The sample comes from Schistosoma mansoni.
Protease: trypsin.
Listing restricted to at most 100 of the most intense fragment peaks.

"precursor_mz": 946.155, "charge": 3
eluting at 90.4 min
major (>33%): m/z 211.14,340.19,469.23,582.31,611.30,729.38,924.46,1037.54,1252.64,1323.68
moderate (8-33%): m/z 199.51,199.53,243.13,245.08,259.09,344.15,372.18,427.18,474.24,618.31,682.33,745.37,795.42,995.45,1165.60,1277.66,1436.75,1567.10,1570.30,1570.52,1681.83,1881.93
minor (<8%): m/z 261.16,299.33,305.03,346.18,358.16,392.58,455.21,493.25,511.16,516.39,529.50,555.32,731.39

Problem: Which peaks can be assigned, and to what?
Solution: b2 211.14, IE internal 243.13, DE internal 245.08, EE internal 259.09, LF internal 261.16, b3 340.19, y3 346.18, IDE internal 358.16, IEE internal 372.18, b4 469.23, y4 474.24, b5 582.31, y5 611.30, y11-NH3(2+) 618.31, y6 682.33, b6 729.38, y7 795.42, y8 924.46, y9 1037.54, y10 1165.60, y11 1252.64, y12 1323.68, y13 1436.75

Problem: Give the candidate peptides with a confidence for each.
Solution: PIEELFVQSIDELASQIELAHQNGR
Confidence: almost certain, 99%

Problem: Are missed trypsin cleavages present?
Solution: It has none.

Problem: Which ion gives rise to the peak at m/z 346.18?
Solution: The signal at m/z 346.18 corresponds to y3, namely the last 3 residues (NGR), charge 1+.

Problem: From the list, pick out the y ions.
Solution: y3, y4, y5, y6, y7, y8, y9, y10, y11, y12 and y13.

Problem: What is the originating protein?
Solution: Thioredoxin domain-containing protein 17 (G4V5Q2), residues 2 to 26.